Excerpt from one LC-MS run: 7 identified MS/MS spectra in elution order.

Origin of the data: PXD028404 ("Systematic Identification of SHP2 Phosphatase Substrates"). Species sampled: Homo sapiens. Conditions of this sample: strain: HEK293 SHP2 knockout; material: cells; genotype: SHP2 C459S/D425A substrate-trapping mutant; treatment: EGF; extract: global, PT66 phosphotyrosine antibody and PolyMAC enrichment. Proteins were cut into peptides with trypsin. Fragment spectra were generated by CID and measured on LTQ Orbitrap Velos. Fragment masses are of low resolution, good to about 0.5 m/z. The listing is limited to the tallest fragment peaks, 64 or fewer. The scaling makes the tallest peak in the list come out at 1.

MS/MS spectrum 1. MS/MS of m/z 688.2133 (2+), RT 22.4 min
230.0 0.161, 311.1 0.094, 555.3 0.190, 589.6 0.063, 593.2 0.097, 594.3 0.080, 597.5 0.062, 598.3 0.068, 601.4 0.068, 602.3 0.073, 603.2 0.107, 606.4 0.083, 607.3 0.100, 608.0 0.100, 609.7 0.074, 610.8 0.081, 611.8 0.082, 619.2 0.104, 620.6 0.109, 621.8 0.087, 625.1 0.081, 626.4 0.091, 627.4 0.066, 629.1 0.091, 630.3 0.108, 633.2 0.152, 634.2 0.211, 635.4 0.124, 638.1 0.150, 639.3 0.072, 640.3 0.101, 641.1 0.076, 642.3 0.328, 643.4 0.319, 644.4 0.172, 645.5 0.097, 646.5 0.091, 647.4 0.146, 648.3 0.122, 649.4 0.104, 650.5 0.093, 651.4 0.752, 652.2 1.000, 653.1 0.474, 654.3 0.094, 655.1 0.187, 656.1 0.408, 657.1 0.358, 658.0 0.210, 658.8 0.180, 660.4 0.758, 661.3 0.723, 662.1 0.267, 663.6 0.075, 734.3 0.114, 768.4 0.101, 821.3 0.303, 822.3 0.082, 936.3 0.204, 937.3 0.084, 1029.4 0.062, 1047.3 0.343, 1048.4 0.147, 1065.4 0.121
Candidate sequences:
1. YM[Oxidation]EDSTY[Phospho]Y[Phospho]K (confidence 85%)
2. anything else (confidence 15%)
Calculated monoisotopic mass: 1374.4128 Da
Peaks accounted for: 633.2 -> y(3), 734.3 -> y(4), 821.3 -> y(5), 936.3 -> y(6), 1065.4 -> y(7), 311.1 -> b(2), 555.3 -> b(4), 642.3 -> b(5), 822.3 -> y(5) isotope, 937.3 -> y(6) isotope

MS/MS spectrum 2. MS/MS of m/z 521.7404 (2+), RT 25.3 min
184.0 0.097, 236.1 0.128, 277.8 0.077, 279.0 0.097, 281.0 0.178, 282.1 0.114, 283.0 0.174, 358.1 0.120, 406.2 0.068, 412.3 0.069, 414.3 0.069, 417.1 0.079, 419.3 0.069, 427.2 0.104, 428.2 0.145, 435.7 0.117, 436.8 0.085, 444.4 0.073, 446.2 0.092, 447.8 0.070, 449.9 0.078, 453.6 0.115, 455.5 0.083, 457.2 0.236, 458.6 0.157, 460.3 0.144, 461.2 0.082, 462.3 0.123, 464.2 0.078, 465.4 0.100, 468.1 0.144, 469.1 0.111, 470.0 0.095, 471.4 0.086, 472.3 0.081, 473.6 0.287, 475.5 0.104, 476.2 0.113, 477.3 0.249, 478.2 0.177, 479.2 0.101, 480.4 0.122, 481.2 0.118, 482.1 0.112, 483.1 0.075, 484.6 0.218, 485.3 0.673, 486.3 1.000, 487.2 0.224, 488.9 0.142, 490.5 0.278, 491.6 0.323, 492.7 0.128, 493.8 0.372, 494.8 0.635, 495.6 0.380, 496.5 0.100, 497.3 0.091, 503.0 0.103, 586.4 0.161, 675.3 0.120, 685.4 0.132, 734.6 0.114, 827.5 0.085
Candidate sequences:
1. NY[Phospho]VTPVNR (confidence 90%)
Calculated monoisotopic mass: 1041.4645 Da
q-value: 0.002
Peaks accounted for: 485.3 -> y(4), 586.4 -> y(5), 685.4 -> y(6), 358.1 -> b(2), 457.2 -> b(3)

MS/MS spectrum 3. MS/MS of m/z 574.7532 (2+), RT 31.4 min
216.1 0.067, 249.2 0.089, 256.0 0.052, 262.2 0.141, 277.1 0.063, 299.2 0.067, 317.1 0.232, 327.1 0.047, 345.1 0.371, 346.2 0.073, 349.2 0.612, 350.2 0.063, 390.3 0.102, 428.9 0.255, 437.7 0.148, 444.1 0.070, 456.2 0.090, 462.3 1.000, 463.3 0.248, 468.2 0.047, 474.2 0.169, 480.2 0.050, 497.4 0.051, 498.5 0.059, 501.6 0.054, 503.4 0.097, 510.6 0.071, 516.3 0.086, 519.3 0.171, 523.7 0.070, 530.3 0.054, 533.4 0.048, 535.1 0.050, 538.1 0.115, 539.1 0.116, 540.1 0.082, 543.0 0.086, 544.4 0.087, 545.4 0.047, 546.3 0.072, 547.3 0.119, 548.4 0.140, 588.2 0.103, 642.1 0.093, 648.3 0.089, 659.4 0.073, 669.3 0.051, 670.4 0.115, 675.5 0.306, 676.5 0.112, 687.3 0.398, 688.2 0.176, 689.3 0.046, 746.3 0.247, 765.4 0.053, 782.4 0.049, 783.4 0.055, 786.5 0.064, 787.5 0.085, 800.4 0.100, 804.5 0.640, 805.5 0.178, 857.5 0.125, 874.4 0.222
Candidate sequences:
1. TY[Phospho]ENVLSSR (confidence 99%)
Calculated monoisotopic mass: 1147.4911 Da
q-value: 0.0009
Peaks accounted for: 262.2 -> y(2), 349.2 -> y(3), 462.3 -> y(4), 675.5 -> y(6), 804.5 -> y(7), 345.1 -> b(2), 474.2 -> b(3), 588.2 -> b(4), 687.3 -> b(5), 800.4 -> b(6), 786.5 -> y(7)-H2O, 327.1 -> b(2)-H2O, 456.2 -> b(3)-H2O, 669.3 -> b(5)-H2O, 782.4 -> b(6)-H2O, 783.4 -> b(6)-NH3, 317.1 -> a(2), 659.4 -> a(5), 350.2 -> y(3) isotope, 463.3 -> y(4) isotope, 676.5 -> y(6) isotope, 688.2 -> b(5) isotope, 805.5 -> y(7) isotope

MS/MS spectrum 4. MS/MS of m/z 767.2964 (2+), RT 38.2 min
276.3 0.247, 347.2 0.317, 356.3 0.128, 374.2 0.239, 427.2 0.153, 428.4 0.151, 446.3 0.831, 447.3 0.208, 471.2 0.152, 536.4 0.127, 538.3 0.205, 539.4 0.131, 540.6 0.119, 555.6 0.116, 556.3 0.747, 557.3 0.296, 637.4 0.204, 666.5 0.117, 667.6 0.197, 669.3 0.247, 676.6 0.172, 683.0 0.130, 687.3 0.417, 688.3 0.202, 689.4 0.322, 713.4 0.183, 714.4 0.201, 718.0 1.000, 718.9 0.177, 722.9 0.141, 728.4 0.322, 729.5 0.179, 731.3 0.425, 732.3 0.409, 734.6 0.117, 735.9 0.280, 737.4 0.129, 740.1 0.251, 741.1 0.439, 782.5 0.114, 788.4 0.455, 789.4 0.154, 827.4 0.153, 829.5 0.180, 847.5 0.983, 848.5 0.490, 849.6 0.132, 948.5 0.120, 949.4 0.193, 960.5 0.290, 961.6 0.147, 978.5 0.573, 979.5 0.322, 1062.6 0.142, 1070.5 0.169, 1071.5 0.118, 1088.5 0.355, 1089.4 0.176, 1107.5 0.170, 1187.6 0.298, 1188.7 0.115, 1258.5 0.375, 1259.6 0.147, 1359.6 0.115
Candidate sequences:
1. [Gln->pyro-Glu]-QADEEMTGY[Phospho]VATR (confidence 98%)
Calculated monoisotopic mass: 1532.5854 Da
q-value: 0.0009
Peaks accounted for: 276.3 -> y(2), 347.2 -> y(3), 446.3 -> y(4), 689.4 -> y(5), 847.5 -> y(7), 978.5 -> y(8), 1107.5 -> y(9), 676.6 -> y(11)++, 427.2 -> b(4), 556.3 -> b(5), 687.3 -> b(6), 788.4 -> b(7), 1088.5 -> b(9), 1187.6 -> b(10), 1258.5 -> b(11), 1359.6 -> b(12), 829.5 -> y(7)-H2O, 960.5 -> y(8)-H2O, 538.3 -> b(5)-H2O, 669.3 -> b(6)-H2O, 827.4 -> b(8)-H2O, 1070.5 -> b(9)-H2O, 447.3 -> y(4) isotope, 557.3 -> b(5) isotope, 688.3 -> b(6) isotope, 789.4 -> b(7) isotope, 848.5 -> y(7) isotope, 961.6 -> y(8)-H2O isotope, 979.5 -> y(8) isotope, 1071.5 -> b(9)-H2O isotope, 1089.4 -> b(9) isotope, 1188.7 -> b(10) isotope, 1259.6 -> b(11) isotope

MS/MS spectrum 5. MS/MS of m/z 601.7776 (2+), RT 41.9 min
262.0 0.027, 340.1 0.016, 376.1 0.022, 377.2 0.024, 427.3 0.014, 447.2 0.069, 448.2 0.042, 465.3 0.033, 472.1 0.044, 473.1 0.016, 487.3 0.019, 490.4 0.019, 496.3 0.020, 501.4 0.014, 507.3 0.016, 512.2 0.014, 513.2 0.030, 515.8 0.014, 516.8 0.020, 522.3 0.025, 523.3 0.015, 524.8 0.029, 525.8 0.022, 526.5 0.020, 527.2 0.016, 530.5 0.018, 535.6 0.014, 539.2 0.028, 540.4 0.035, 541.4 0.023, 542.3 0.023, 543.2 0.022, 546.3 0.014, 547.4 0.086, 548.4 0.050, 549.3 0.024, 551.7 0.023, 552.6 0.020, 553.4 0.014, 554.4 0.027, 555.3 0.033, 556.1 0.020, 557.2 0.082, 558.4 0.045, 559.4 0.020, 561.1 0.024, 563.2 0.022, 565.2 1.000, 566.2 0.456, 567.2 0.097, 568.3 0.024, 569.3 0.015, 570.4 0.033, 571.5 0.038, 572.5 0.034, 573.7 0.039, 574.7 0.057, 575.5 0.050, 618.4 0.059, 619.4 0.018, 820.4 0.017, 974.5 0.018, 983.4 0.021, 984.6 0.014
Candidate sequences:
1. IDY[Phospho]IAGLDSR (confidence 90%)
Calculated monoisotopic mass: 1201.5380 Da
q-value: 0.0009
Peaks accounted for: 262.0 -> y(2), 377.2 -> y(3), 547.4 -> y(5), 618.4 -> y(6), 472.1 -> b(3), 557.2 -> a(4), 473.1 -> b(3) isotope, 619.4 -> y(6) isotope

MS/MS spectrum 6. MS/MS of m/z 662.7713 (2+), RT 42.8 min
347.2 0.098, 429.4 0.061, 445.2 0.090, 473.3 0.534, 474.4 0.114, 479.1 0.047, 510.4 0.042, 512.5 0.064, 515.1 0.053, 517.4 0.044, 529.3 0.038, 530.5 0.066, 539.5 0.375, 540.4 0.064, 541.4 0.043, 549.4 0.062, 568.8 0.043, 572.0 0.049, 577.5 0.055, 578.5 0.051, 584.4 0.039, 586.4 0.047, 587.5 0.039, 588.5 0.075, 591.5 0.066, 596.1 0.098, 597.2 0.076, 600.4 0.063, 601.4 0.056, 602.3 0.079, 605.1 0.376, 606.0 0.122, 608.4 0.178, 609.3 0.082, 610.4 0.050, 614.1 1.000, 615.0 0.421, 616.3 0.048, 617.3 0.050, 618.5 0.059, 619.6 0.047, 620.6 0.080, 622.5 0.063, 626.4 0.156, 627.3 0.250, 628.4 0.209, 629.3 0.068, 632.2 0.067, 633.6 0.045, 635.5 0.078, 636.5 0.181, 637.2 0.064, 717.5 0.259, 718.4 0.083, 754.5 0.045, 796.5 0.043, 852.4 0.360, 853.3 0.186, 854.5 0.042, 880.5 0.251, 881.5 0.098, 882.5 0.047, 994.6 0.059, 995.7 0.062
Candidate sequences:
1. RTTNPFYNT[Phospho]M (confidence 95%)
Calculated monoisotopic mass: 1323.5319 Da
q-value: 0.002
Peaks accounted for: 445.2 -> y(3), 608.4 -> y(4), 852.4 -> y(6), 473.3 -> b(4), 717.5 -> b(6), 880.5 -> b(7), 994.6 -> b(8), 347.2 -> y(3)-H3PO4, 510.4 -> y(4)-H3PO4, 539.5 -> b(9)-H3PO4++, 614.1 -> prec-H3PO4++, 474.4 -> b(4) isotope, 609.3 -> y(4) isotope, 718.4 -> b(6) isotope, 853.3 -> y(6) isotope, 881.5 -> b(7) isotope

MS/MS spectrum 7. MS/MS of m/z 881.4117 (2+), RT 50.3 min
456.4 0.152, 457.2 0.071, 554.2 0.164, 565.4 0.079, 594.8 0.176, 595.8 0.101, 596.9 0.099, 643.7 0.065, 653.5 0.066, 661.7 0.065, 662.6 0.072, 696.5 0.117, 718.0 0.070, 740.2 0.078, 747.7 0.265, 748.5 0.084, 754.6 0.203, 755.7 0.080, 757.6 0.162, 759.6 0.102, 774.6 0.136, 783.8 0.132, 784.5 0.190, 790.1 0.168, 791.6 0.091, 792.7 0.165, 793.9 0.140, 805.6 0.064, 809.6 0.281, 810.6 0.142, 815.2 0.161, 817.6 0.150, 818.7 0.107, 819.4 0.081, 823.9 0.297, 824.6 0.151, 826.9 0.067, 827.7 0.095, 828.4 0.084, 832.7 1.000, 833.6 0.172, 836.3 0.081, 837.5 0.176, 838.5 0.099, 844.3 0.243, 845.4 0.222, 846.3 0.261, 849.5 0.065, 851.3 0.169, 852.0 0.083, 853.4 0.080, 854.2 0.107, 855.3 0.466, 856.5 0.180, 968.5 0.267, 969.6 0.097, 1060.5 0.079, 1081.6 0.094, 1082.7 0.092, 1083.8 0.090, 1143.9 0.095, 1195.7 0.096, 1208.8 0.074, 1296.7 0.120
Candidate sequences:
1. GIS[Phospho]QTNLITTVT[Phospho]PEK (confidence 90%)
2. GISQT[Phospho]NLITTVT[Phospho]PEK (confidence 5%)
The peaks do not settle the modification site.
Calculated monoisotopic mass: 1760.7999 Da
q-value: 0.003
Peaks accounted for, assuming the first: 554.2 -> y(4), 754.6 -> y(6), 855.3 -> y(7), 968.5 -> y(8), 1081.6 -> y(9), 1195.7 -> y(10), 1296.7 -> y(11), 1208.8 -> b(11), 456.4 -> y(4)-H3PO4, 696.5 -> b(7)-H3PO4, 809.6 -> b(8)-H3PO4, 832.7 -> prec-H3PO4++, 755.7 -> y(6) isotope, 810.6 -> b(8)-H3PO4 isotope, 856.5 -> y(7) isotope, 969.6 -> y(8) isotope